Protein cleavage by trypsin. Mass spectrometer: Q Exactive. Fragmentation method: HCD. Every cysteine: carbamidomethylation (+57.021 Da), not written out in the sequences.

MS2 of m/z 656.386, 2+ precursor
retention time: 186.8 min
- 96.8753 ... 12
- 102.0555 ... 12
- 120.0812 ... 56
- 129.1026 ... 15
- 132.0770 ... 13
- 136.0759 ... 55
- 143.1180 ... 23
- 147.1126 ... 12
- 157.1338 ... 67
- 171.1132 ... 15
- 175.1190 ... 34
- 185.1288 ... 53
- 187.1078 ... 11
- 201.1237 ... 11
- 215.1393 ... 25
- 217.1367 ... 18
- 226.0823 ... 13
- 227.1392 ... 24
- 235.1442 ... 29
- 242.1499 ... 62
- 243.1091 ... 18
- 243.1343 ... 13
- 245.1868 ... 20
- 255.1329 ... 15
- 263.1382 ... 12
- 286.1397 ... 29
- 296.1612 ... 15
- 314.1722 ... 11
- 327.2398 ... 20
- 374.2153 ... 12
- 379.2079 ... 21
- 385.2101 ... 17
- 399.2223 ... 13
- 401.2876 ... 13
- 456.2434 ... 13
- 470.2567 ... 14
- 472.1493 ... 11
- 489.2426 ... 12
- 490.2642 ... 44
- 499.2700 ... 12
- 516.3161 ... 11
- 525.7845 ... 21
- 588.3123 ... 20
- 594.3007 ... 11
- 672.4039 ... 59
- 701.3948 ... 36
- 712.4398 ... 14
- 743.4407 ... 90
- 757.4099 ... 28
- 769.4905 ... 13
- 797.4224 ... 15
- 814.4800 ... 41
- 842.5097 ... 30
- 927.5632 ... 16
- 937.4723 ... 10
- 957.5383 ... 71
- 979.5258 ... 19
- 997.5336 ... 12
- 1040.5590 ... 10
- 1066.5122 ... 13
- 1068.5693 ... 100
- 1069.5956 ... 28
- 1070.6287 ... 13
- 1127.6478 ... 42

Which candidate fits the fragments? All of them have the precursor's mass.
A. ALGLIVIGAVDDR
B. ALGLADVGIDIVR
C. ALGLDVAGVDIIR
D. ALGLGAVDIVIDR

Answer: C

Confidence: 0.99
Interpreted peaks:
- 175.12: y1
- 401.29: y3
- 516.32: y4
- 672.40: y6
- 743.44: y7
- 842.51: y8
- 957.54: y9
- 1070.63: y10
- 1127.65: y11
- 185.13: b2
- 242.15: b3
- 470.26: b5
- 157.13: a2
- 286.14: internal-GLD
- 399.22: internal-LGLD
Looks chimeric with: EIAALLLVDQAR/2 at m/z 656.39, with b2 243.13, b3 314.17, y3 374.22, b4 385.21, y4 489.24, y5 588.31, y6 701.39, y7 814.48, y8 927.56